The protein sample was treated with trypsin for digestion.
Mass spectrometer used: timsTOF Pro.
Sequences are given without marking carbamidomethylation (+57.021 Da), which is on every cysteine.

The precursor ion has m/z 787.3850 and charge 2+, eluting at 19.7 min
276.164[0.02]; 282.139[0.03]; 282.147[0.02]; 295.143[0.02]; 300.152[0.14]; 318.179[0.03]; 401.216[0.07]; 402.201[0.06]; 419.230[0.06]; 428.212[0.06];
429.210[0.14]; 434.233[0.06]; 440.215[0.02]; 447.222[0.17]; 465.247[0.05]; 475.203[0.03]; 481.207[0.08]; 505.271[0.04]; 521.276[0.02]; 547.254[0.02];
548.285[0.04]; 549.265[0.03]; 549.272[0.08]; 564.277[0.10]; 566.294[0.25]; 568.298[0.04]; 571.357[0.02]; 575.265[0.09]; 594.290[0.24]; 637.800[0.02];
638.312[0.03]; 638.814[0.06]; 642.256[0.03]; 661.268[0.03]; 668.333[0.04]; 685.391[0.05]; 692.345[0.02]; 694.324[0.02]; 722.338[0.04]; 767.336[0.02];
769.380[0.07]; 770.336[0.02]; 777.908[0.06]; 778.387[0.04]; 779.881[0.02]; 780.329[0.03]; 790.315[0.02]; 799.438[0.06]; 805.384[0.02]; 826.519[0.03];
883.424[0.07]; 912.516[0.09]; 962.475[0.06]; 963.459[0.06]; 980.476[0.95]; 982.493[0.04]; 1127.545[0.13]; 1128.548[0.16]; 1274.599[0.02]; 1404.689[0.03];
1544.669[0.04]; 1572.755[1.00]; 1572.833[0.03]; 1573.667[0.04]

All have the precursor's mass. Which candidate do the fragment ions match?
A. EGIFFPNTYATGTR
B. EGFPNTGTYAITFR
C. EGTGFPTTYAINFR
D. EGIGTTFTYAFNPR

Best fit: A
Totals of matched b and y ions: 15 for A, 0 for B, 0 for C and 3 for D.

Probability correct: 0.99
Fragment annotation:
ion	m/z
y2	276.164
b3-18	282.147
int(FF)	295.143
b3	300.152
int(GIF)	318.179
a4	419.230
b4-18	429.210
y4	434.233
b4	447.222
int(GIFF)	465.247
y5	505.271
y10(2+)	564.277
a5	566.294
b5	594.290
y11(2+)	637.800
y6	668.333
y7	769.380
prec-18(2+)	778.387
b7	805.384
y8	883.424
y9-18	962.475
y9-17	963.459
y9	980.476
y10	1127.545
y10 isotope	1128.548
y11	1274.599